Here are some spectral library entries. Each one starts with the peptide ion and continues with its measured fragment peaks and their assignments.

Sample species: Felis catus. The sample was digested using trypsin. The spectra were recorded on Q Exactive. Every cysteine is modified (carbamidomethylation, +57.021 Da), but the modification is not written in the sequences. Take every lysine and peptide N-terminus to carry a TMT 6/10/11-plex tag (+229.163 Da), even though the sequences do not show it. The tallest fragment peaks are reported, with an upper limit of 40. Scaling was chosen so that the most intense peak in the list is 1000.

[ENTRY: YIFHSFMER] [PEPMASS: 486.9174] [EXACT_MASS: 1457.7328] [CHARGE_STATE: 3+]
   Ion m/z  intensity      label
  110.0713       1000 H immonium
  120.0807        395 F immonium
  393.2322        275         b1
  506.3164        265         b2
  669.3003        200         y5
  653.3844        194         b3
  230.1695        191  whole tag
  175.1185        167         y1
  284.1749         89
  582.2689         88         y4
  430.2833         76
  365.2373         72         a1
  348.6967         67
  478.3220         64         a2
  207.1122         60 internal SF-28
  116.0706         55
  235.1071         52 internal SF
  421.7713         50
  625.3890         49         a3
  480.9128         44 parent-18^3+
  435.2011         43         y3
  269.1243         40
  441.2648         39
  104.0528         38 M immonium
  287.1346         37      y2-17
  158.0920         36      y1-17
  567.3448         36
  136.0754         36 Y immonium
  806.3601         35         y6
  261.0897         30 internal ME
  418.1748         30      y3-17
  102.0551         29 E immonium
  395.7242         28      b4^2+
  505.3226         27
  270.1770         24
  112.0869         24 R-17 immonium
  489.7715         24
  225.0978         23 internal HS
  376.2753         23
  103.0543         23
Chance of being right: 99%

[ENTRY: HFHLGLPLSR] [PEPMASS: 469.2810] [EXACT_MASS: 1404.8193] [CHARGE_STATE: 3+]
   Ion m/z  intensity      label
  110.0717       1000 H immonium
  312.1844        486
  367.2292        319         b1
  230.1705        314  whole tag
  514.2983        268         b2
  642.3937        227         y6
  120.0811        223 F immonium
  472.2885        206         y4
  326.1821        178      b3^2+
  175.1191        151         y1
  376.2755        121
  755.4800        108         y7
  183.1493        106 internal LP-28
  411.2342         88      b5^2+
  456.3383         87
  343.2542         83
  486.3045         83         a2
  455.2620         70      y4-17
  248.1805         68
  651.3604         66         b3
  339.2346         66         a1
  211.1444         57 internal LP
  245.1246         51      y2-17
  236.6481         49      y4^2+
  257.1401         49
  680.3821         41
  515.7900         39
  136.0758         35
  158.0925         35      y1-17
  663.3880         33
  375.2336         33         y3
  175.1561         32
  585.3671         32         y5
  368.7277         32
  454.2775         29      y4-18
  173.1499         29
  308.1588         29
  297.2020         28
  262.1519         27         y2
  251.1502         27 internal HL
Chance of being right: 99%

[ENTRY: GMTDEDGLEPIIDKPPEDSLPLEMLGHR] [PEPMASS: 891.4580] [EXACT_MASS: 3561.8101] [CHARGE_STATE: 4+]
   Ion m/z  intensity      label
  935.3932       1000         b7
  230.1696        838  whole tag
  183.1487        521 internal PI-28
  952.5028        504         y8
 1177.5205        445         b9
 1193.6520        378     y19^2+
  634.3050        371         b4
  211.1435        313 internal PI
  878.3728        308         b6
 1048.4783        249         b8
  974.5276        246     y15^2+
  376.2748        230
  175.1186        225         y1
  102.0552        188 E immonium
  796.5061        187 internal PIIDK
 1088.5875        178     y17^2+
  795.8995        173     y14^2+
  985.4684        165
 1152.6162        164        y10
  763.3490        145         b5
  110.0714        135 H immonium
 1020.4800        134         a8
  613.3220        125         y5
  984.9688        121
  476.7543        119      y8^2+
  120.0806        119
 1590.7950        119        y14
  519.2802        112         b3
  138.0547        111
  742.3658        108         y6
  418.2310        106         b2
 1032.0432        102     y16^2+
 1042.5144        100
  586.3762         95 internal IDK
  245.0756         88 internal DE
  987.0048         87
  984.4709         86
  473.2813         86
  143.1178         85
  136.0752         80
Chance of being right: 99%

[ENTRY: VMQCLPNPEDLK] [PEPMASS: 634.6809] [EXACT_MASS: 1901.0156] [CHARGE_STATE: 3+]
   Ion m/z  intensity      label
  230.1705       1000  whole tag
  120.0812        884
  376.2766        625         y1
  110.0718        471
  248.1813        340
  748.3661        299         b4
  136.0757        299
  588.3386        263         b3
  830.4811        235         y5
  489.3649        209         y2
  731.3967        199
  872.5017        188
  133.0434        186 C(cam) immonium
  604.3895        184         y3
  477.3207        149
  460.2792        144         b2
  657.3568        143
  833.4554        141         a5
  720.3741        141         a4
  212.1034        138
  329.2394        134         b1
  532.3685        124
  436.7576        120
  416.2500        119
  832.4474        116
  873.4912        113
  775.4558        108
  861.4525        105         b5
  167.0821         97
  736.3925         91
  614.6423         58
 1110.6119         56
  415.7423         55      y5^2+
  491.3044         54
  188.1599         54
  227.1032         54
  101.0713         53 Q immonium
  505.3204         49
  664.3529         48
  490.3183         48
Chance of being right: 99%